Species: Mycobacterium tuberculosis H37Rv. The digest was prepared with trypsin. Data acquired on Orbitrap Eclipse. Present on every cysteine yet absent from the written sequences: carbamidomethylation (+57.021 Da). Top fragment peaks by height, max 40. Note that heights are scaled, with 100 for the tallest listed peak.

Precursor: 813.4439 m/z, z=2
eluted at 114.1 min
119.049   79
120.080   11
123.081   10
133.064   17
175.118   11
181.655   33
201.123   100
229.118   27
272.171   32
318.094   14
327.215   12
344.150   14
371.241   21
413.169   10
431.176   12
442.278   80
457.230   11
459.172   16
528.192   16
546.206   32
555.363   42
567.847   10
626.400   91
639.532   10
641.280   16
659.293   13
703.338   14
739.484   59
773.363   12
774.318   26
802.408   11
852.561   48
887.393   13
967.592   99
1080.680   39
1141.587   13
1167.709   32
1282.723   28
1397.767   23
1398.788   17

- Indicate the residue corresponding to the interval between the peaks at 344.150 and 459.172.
  The match is aspartate (D): gap 115.022, residue mass 115.027.

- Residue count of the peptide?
  15 residues long.

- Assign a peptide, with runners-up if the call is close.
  {"DIDDSLDLIAIAVRP": 0.99}

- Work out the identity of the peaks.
  201.123	a2+
229.118	b2+
272.171	y2+
318.094	int DDS
327.215	int AVR
344.150	b3+
371.241	y3+
431.176	a4+
442.278	y4+
459.172	b4+
528.192	b5-H2O+
546.206	b5+
555.363	y5+
626.400	y6+
641.280	b6-H2O+
659.293	b6+
739.484	y7+
774.318	b7+
852.561	y8+
887.393	b8+
967.592	y9+
1080.680	y10+
1167.709	y11+
1397.767	y13+

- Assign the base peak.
  m/z: 201.123 | Ion: a2+ | Description: the first 2 residues (DI), charge 1+, minus CO

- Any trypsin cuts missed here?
  None present.

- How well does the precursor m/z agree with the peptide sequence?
  Using the theoretical m/z of 813.4409, one obtains an error of +3.7 ppm.

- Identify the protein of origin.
  Probable S-adenosylmethionine-dependent methyltransferase Rv3030 (Rv3030, P9WJZ1), residues 260 to 274.